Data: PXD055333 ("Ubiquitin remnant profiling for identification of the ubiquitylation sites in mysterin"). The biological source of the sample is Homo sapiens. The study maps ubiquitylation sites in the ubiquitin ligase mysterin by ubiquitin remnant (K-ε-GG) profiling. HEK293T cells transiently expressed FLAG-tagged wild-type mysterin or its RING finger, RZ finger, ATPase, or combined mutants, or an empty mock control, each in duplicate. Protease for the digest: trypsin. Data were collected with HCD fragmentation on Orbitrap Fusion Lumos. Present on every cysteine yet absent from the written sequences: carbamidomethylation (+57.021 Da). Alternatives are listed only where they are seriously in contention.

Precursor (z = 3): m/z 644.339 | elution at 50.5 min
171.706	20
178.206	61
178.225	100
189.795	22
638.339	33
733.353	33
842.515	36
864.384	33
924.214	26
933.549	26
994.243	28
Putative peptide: RIILEAEK[GG]MDGAASQGK
Estimated probability: 60%
Next best: something else (confidence 40%)
Neutral mass: 1929.995 Da
Peak labels:
p-H2O^3 638.339
y8 733.353
y9 864.384